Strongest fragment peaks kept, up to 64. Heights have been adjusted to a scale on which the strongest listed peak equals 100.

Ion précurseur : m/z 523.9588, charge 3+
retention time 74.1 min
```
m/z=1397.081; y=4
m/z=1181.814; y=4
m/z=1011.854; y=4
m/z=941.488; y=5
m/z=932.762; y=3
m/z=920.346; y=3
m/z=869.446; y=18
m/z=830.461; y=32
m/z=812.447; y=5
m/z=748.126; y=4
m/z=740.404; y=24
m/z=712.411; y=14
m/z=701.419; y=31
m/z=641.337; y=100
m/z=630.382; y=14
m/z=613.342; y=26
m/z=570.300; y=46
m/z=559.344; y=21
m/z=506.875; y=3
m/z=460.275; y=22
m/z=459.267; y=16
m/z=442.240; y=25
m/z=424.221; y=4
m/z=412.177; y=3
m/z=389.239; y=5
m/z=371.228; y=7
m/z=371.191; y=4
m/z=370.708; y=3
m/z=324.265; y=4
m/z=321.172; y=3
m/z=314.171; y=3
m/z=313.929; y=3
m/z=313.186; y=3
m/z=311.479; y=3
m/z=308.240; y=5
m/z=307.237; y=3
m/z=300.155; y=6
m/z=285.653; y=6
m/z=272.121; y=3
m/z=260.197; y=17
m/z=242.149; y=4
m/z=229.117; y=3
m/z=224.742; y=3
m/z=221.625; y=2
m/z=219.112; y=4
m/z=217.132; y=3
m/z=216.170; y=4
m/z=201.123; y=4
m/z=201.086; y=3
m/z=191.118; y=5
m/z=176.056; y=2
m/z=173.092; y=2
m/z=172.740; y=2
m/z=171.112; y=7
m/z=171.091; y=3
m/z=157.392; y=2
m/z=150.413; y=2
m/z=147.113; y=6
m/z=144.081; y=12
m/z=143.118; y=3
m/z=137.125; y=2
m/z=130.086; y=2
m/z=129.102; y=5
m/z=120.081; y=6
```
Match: RGIDQAVEAAVAELK
Match confidence: almost certain, 99%
Modifications: none | Chemical formula: C67H116N20O23 | Precursor mass error: +1.5 ppm | Share of listed intensity explained: 79% | Backbone bonds with an ion: 11 of 14 | Protein's organism: Candidatus Thiodictyon | Measured neutral mass: 1568.855 Da | Residues whose order the peaks leave open: R1-D4
Assigned peaks: 147.113 y1, 260.197 y2, 389.239 y3, 460.275 y4, 559.344 y5, 630.382 y6, 701.419 y7, 830.461 y8, 442.240 b4, 221.625 b4^2, 570.300 b5, 285.653 b5^2, 641.337 b6, 321.172 b6^2, 740.404 b7, 370.708 b7^2, 869.446 b8, 129.102 y1-H2O, 130.086 y1-NH3, 371.228 y3-H2O, 812.447 y8-H2O, 613.342 a6, 712.411 a7, 143.118 internal GI-CO, 171.112 internal GI, 173.092 internal EA-CO, 201.086 internal EA, 201.123 internal ID-CO, 229.117 internal ID, 242.149 internal AAV, 300.155 internal AVE, 313.186 internal AAVA, 314.171 internal AEL, 371.191 internal AVEA

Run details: The sample originates from Candidatus Thiodictyon syntrophicum str. Cad16. Sample details: strain: Cad16T; genome: GCA_002813775.1; material: cells from in situ dialysis bag culture; medium: autotrophic Pfennig's medium II; setting: Lake Cadagno chemocline, in situ. Cleavage enzyme: trypsin. Setup: Q Exactive, HCD.